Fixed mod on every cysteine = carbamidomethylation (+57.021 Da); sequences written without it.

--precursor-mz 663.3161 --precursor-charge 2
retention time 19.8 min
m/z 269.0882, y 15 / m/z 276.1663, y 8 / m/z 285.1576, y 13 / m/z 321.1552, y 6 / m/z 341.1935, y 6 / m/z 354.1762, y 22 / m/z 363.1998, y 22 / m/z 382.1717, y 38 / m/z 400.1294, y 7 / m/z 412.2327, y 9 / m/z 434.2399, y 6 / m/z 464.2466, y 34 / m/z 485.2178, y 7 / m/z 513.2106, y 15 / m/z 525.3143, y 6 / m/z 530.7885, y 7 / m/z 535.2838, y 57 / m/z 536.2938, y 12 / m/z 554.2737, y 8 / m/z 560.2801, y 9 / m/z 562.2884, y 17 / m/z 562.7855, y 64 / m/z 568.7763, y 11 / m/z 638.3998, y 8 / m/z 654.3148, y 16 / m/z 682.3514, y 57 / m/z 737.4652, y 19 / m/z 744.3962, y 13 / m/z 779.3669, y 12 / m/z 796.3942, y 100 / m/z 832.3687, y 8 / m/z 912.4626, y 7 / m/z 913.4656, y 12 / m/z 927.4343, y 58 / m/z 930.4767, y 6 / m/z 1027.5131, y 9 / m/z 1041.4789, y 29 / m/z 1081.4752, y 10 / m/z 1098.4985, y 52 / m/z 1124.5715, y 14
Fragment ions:
276.1663,y2
363.1998,y3
464.2466,y4
535.2838,y5
682.3514,y6
796.3942,y7
927.4343,y8
1041.4789,y9
1098.4985,y10
285.1576,b4
779.3669,y7-NH3
1081.4752,y10-NH3
382.1717,b5-NH3
513.2106,b6-NH3
654.3148,precursor-H2O++
Rank 1: GGLGNMNFATSTR
Probability: 99%
Molecular formula: C54H88N18O19S | Monoisotopic mass: 1324.6194 Da | Error: -1.3 ppm | Explained intensity: 63% | Cleavages seen: 9 of 12 | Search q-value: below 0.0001 | From protein: GTPase Obg (obg, Q1DC95) | Organism: Myxococcus xanthus

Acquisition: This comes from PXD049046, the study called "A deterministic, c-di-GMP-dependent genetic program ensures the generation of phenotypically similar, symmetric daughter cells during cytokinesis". Material from Myxococcus xanthus was analysed. The sample: material: cells; treatment: biotin 100 µM and cephalexin 35 µg/ml; time: 4 h; medium: 1% CTT liquid medium; extract: streptavidin enrichment of biotinylated proteins, on-bead tryptic digest. The sample was digested using trypsin. Instrument: Orbitrap Exploris 480 (fragmentation by HCD).